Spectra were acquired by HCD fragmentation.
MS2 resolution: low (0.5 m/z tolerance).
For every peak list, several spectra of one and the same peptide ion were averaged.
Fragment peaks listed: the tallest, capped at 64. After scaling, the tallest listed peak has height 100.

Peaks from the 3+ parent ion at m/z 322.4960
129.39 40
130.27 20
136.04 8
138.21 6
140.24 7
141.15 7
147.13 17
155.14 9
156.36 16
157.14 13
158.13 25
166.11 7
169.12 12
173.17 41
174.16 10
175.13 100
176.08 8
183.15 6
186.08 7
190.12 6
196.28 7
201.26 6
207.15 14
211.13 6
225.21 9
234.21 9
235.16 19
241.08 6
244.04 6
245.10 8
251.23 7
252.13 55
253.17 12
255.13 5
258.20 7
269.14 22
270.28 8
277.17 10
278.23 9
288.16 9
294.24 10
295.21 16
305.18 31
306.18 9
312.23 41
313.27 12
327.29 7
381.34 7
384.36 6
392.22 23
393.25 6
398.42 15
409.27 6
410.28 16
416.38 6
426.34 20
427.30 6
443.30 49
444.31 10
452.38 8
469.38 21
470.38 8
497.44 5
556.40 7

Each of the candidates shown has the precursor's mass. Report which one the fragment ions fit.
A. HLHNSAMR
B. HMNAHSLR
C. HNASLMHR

C, namely HNASLMHR.

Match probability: 99%
Annotated peaks:
158.13	y(1)-17
175.13	y(1)
235.16	b(2)-17
252.13	b(2)
294.24	y(2)-18
295.21	a(3) or y(2)-17
305.18	b(3)-18
312.23	y(2)
392.22	b(4)-18
393.25	b(4)-18 13C
410.28	b(4)
443.30	y(3)
444.31	y(3) 13C
556.40	y(4)